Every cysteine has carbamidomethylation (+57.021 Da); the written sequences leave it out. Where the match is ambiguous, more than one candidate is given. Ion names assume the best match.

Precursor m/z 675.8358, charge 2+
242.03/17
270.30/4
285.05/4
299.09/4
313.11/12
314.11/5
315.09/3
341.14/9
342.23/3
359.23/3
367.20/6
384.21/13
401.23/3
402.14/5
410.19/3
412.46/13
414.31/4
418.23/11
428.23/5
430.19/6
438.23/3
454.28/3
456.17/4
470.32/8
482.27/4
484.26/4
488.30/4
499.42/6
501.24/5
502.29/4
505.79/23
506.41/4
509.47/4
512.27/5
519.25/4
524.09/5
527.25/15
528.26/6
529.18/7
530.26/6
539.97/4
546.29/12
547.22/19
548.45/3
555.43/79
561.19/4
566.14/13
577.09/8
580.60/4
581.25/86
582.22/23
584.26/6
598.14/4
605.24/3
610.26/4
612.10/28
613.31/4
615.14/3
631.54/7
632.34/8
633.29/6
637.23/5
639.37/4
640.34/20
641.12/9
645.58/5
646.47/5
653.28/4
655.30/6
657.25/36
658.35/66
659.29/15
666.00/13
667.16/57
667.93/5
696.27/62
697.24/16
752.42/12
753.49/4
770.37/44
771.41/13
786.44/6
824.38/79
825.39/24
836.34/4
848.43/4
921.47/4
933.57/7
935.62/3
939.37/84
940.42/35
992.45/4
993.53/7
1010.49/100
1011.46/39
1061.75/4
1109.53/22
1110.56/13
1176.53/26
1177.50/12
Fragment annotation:
242.03,b(3)
313.11,a(4)
341.14,b(4)
384.21,a(5)
401.23,y(3)-NH3
418.23,y(3)
505.79,y(8)^2+
527.25,b(6)
528.26,b(6) isotope
546.29,y(9)-H2O^2+
555.43,y(9)^2+
581.25,y(4)
582.22,y(4) isotope
612.10,y(10)^2+
640.34,y(11)^2+
655.30,b(7)
667.16,precursor-H2O^2+
696.27,y(5)
697.24,y(5) isotope
752.42,b(8)-H2O
770.37,b(8)
771.41,b(8) isotope
824.38,y(6)
825.39,y(6) isotope
921.47,y(7)-H2O
933.57,b(9)
939.37,y(7)
940.42,y(7) isotope
992.45,y(8)-H2O
1010.49,y(8)
1011.46,y(8) isotope
1109.53,y(9)
1110.56,y(9) isotope
1176.53,b(11)
1177.50,b(11) isotope
Possible peptides: {"AGIVADKDYQDR": "99%"}
Mods: none | Formula: C57H91N17O21 | Calculated mass: 1349.6575 Da | Share of listed intensity explained: 70% | Taxon: Thermaerobacillus caldiproteolyticus | Measured neutral mass: 1349.657 Da

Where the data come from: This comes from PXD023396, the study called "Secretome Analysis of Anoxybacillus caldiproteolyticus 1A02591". Sampled organism(s): Thermaerobacillus caldiproteolyticus. Sample conditions: strain: 1A02591; material: culture supernatant (secretome); medium: casein medium (0.3% casein, 0.2% yeast extract, artificial seawater, pH 7.5); time: 12 h growth at 55°C; extract: TCA/acetone precipitated proteins, trypsin digest; genome: JAEILW000000000. Digestion was done with trypsin. These are CID spectra acquired on LTQ Orbitrap Elite. Fragment tolerance: 0.5 m/z.